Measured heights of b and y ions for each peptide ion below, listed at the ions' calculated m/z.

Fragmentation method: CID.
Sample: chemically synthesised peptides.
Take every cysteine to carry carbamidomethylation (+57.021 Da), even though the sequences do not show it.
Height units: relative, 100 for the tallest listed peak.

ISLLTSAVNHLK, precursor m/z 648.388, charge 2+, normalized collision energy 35
201.1234|4[b2] 260.1969|4[y2] 314.2074|13[b3] 384.7218|3[y7++] 397.2558|17[y3]
427.2915|7[b4] 435.2456|6[y8++] 491.7876|21[y9++] 511.2987|31[y4] 528.3392|8[b5]
548.3297|27[y10++] 575.3350|4[b11++] 591.8457|34[y11++] 610.3671|31[y5] 681.4042|25[y6]
686.4083|7[b7] 768.4363|72[y7] 785.4767|7[b8] 869.4839|100[y8] 899.5197|7[b9]
982.5680|27[y9] 1036.5786|10[b10] 1095.6521|6[y10] 1149.6626|15[b11] 1182.6841|1[y11]

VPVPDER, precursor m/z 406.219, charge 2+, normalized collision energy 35
175.1190|7[y1] 197.1284|33[b2] 258.6243|3[y4++] 296.1969|27[b3] 304.1616|31[y2]
308.1585|13[y5++] 356.6848|78[y6++] 419.1885|3[y3] 508.2766|21[b5] 516.2413|100[y4]
615.3097|29[y5] 637.3192|3[b6] 712.3624|8[y6]

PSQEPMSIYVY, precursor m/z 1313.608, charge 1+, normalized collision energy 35
442.1932|22[b4] 539.2460|6[b5] 670.2865|26[b6] 757.3185|14[b7] 775.3695|1[y6]
870.4026|46[b8] 872.4222|34[y7] 1001.4648|5[y8] 1033.4659|48[b9] 1129.5234|3[y9]
1132.5343|100[b10]

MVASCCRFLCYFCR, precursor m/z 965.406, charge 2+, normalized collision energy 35
302.1533|4[b3] 335.1496|6[y2] 389.1853|4[b4] 433.1775|2[b7++] 482.2180|31[y3]
506.7117|4[b8++] 533.2359|2[y7++] 549.2159|4[b5] 563.2537|2[b9++] 611.2864|10[y8++]
643.2690|6[b10++] 645.2814|52[y4] 691.3018|21[y9++] 724.8007|17[b11++] 771.3171|10[y10++]
798.3350|4[b12++] 805.3120|100[y5] 814.8331|8[y11++] 850.3516|13[y12++] 865.3477|44[b7]
878.3503|21[b13++] 899.8859|8[y13++] 918.3961|63[y6] 1012.4161|13[b8] 1065.4645|71[y7]
1125.5002|38[b9] 1221.5656|2[y8] 1285.5309|21[b10] 1448.5942|23[b11] 1595.6626|25[b12]
1755.6932|21[b13]

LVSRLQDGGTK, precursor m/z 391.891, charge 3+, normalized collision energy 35
213.1598|8[b2] 362.2034|1[y4] 477.2303|1[y5] 481.2567|100[y9++] 530.7909|14[y10++]

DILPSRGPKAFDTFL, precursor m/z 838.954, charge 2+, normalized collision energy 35
469.7527|7[y8++] 498.2635|7[y9++] 576.3140|14[y10++] 591.8351|14[b11++] 649.3486|50[b12++]
668.3564|100[y12++] 682.3882|21[b6] 724.8984|57[y13++] 739.4097|14[b7] 773.4066|29[b14++]
781.4405|71[y14++] 964.5574|36[b9] 995.5197|14[y9] 1035.5946|29[b10] 1182.6630|14[b11]
1297.6899|14[b12] 1335.7056|50[y12]

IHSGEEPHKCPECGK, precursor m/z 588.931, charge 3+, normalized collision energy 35
251.1503|21[b2] 338.1823|4[b3] 364.1649|4[y3] 439.6966|3[y7++] 444.2039|3[b8++]
493.2075|3[y4] 508.2514|5[b9++] 524.2463|4[b5] 556.7524|35[y9++] 621.2737|4[y10++]
636.7932|6[b11++] 653.2889|16[b6] 685.7950|2[y11++] 701.3145|3[b12++] 714.3057|19[y12++]
750.3417|9[b7] 757.8218|100[y13++] 781.3298|2[b13++] 809.8405|2[b14++] 826.3512|2[y14++]
878.3859|2[y7] 887.4006|2[b8]

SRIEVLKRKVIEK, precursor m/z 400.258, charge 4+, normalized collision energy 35
147.1128|6[y1] 243.6372|4[b4++] 244.1404|8[b2] 244.6576|1[y4++] 258.1728|3[y6+++]
276.1554|3[y2] 300.8712|2[y7+++] 308.7050|1[y5++] 328.2101|2[b8+++] 338.5659|12[y8+++]
349.7134|5[b6++] 357.2245|7[b3] 370.9084|2[b9+++] 371.5887|51[y9+++] 386.7556|13[y6++]
389.2395|9[y3] 414.6028|2[y10+++] 441.6259|27[b11+++] 450.8031|30[y7++] 452.2975|5[y11+++]
484.6401|100[b12+++] 486.2671|35[b4] 488.3079|5[y4] 504.3312|1[y12+++] 507.3451|43[y8++]
555.8589|4[b9++] 556.8793|13[y9++] 585.3355|12[b5] 605.3931|2[b10++] 621.4006|2[y10++]
661.9352|3[b11++] 698.4196|2[b6] 772.5040|1[y6]